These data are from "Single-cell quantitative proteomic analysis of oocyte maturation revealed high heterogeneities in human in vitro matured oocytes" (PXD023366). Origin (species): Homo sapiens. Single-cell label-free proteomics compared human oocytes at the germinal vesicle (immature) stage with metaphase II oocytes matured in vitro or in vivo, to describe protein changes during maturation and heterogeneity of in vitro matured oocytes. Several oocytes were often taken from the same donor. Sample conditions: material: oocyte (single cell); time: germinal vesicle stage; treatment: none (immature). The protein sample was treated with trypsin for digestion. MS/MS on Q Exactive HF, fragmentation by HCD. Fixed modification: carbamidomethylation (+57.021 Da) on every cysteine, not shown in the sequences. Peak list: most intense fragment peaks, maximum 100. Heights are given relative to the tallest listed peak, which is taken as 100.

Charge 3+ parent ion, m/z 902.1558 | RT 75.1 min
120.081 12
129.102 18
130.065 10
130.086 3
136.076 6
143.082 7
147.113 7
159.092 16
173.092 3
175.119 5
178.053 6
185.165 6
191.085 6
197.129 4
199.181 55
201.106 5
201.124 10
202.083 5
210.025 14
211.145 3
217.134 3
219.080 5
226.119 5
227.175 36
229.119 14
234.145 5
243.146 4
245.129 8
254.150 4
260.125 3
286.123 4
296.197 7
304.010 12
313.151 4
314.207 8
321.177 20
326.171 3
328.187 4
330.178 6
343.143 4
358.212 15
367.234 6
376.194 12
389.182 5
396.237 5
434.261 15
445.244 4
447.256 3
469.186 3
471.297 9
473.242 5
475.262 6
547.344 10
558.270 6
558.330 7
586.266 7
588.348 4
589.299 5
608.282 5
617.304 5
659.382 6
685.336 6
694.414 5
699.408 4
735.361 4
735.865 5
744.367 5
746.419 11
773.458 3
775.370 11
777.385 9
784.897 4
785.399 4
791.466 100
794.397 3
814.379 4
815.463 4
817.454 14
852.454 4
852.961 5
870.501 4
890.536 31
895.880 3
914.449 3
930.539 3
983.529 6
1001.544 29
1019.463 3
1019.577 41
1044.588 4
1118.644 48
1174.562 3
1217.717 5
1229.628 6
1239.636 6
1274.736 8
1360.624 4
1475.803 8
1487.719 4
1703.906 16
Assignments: 147.113: y1+, 234.145: y2+, 321.177: y3+, 434.261: y4+, 547.344: y5+, 694.414: y6+, 791.466: y7+, 396.237: y7++, 890.536: y8+, 1019.577: y9+, 1118.644: y10+, 1217.717: y11+, 1274.736: y12+, 1475.803: y15+, 1703.906: y17+, 852.454: y17++, 1239.636: y24++, 227.175: b2+, 314.207: b3+, 815.463: b8+, 1001.544: b9+, 1229.628: b11+, 1487.719: b15+, 744.367: b15++, 129.102: y1-H2O+, 130.086: y1-NH3+, 773.458: y7-H2O+, 296.197: b3-H2O+, 367.234: b4-H2O+, 983.529: b9-H2O+, 735.361: b15-H2O++, 784.897: b16-H2O++, 199.181: a2+, 173.092: int. AT, 197.129: int. VP, 201.124: int. LS, 202.083: int. SN, 217.134: int. PF-CO, 229.119: int. VE, 243.146: int. NK, 245.129: int. PF, 260.125: int. SAT, 286.123: int. PMG, 326.171: int. EVP, 328.187: int. VVE, 330.178: int. SNK, 343.143: int. PMGG, 358.212: int. PFL, 471.297: int. PFLL, 473.242: int. EVPF, 558.330: int. PFLLS, 120.081: imm. F, 159.092: imm. W, 735.865: b15-H2O++ M+1, 785.399: b16-H2O++ M+1, 852.961: y17++ M+1
Ranked matches:
  LLSATSNKWPMGGSGVVEVPFLLSSK (almost certain)
PTMs: none
Chemical formula: C123H198N30O36S
Error: +5.5 ppm
Intensity explained: 72%
Bonds covered: 17 of 25
Protein: Astacin-like metalloendopeptidase (ASTL, Q6HA08)
Residues: 86-111
Species: Homo sapiens
Order not shown by the fragments: A4-K8, P10-M11, G12-S14